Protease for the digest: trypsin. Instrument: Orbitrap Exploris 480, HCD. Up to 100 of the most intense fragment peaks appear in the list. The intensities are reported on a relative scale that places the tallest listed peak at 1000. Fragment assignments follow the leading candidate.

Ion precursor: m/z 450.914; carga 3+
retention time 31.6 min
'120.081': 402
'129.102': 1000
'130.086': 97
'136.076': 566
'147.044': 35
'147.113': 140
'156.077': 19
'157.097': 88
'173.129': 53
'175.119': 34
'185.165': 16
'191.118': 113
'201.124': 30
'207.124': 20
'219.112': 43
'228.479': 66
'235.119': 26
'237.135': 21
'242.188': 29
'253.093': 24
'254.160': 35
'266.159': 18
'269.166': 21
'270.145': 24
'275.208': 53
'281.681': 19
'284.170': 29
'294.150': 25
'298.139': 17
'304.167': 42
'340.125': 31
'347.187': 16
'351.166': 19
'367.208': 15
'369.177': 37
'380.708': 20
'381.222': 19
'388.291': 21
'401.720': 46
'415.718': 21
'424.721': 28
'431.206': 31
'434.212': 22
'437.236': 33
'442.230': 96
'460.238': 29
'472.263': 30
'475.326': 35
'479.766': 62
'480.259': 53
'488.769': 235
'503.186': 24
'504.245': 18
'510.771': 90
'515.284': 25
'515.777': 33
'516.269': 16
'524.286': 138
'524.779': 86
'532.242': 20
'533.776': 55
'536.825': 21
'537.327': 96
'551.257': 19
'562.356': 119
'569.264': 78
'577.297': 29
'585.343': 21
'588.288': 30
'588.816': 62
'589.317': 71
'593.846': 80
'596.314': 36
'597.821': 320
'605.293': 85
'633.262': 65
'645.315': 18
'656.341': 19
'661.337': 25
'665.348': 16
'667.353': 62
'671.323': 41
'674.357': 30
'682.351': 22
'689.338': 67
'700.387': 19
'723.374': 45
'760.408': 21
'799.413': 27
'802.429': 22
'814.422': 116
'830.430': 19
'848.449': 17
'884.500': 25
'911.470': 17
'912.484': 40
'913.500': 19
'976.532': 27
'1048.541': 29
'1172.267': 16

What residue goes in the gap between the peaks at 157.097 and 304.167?
Observed 147.070, residue mass 147.068, matched to phenylalanine (F).

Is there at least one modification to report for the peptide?
No reportable modification.

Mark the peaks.
y1 +K (147.113), y2 +H (284.170), y3 +P (381.222), y3++ (191.118), y7 (723.374), y9 +PR (976.532), y9++ (488.769), y10++ +A (524.286), y11++ +F (597.821), b2 +GV (157.097), b3 +F (304.167), b5 +AP (472.263), b9 (913.500), y1-NH3 (130.086), y2-H2O (266.159), y9-H2O++ (479.766), y9-NH3++ (480.259), y10-H2O++ (515.284), y10-NH3++ (515.777), y11-H2O++ (588.816), y11-NH3++ (589.317), a2 (129.102), internal-PH-CO (207.124), internal-FA (219.112), internal-PH (235.119), internal-PR (254.160), internal-PRPSTG (596.314), immonium F (120.081)

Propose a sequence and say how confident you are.
GVFAPRPSTGPHK
Chance of being right: 99%